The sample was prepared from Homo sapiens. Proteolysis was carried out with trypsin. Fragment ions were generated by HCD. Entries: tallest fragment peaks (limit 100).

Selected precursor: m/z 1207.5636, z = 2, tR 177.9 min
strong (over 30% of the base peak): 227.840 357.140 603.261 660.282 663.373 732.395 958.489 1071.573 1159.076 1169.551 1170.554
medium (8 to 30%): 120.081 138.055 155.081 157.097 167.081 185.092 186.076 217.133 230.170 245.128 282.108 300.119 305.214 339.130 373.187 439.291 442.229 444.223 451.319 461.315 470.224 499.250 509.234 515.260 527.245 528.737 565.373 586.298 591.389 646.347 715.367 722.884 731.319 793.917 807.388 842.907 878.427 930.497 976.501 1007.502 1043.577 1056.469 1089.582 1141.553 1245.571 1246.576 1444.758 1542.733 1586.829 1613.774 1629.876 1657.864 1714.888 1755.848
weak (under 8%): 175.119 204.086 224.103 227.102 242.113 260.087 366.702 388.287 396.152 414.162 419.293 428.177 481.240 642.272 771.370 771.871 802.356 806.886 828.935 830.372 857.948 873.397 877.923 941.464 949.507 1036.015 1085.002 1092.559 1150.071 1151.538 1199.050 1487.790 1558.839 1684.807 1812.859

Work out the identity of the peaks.
y6	603.261
y7 +G	660.282
y8 +A	731.319
y9 +A	802.356
y10 +A	873.397
y13 +PFQ	1245.571
b1 +[TMTpro]-R	461.315
b3 +SD	663.373
b4 +S[Phospho]	830.372
b6 +PE	1056.469
b7 +I	1169.551
b10(2+) +PFQ	771.370
b11(2+) +A	806.886
b13(2+) +AA	877.923
y7-H2O	642.272
b3-NH3	646.347
b4-H3PO4	732.395
b6-H3PO4	958.489
b7-H3PO4	1071.573
b7-H2O	1151.538
b13-H3PO4(2+)	828.935
a7	1141.553
precursor-NH3(2+)	1199.050
internal-GPS-H2O	224.103
internal-GPS	242.113
internal-SDG	260.087
internal-PSD-H2O	282.108
internal-PSD	300.119
internal-GPSD	357.140
internal-PFQ	373.187
internal-PFQA	444.223
internal-PSDGL	470.224
internal-PFQAA	515.260
internal-PFQAAA	586.298
F immonium	120.081
cleaved tag	305.214
b10(2+) M+1	771.871
b11(2+) M+1	807.388
b13(2+) M+1	878.427
b7 M+1	1170.554
y13 M+1	1246.576

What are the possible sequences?
[TMTpro]-RSDS[Phospho]PEIPFQAAAGPSDGLD
ID confidence: 0.99

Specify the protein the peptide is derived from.
TP53-binding protein 1 (TP53BP1, Q12888), residues 1459 to 1478.

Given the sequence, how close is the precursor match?
By calculation the m/z is 1207.5634, which means an error of +0.1 ppm.

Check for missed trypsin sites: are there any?
The number of missed sites is 1: after R1.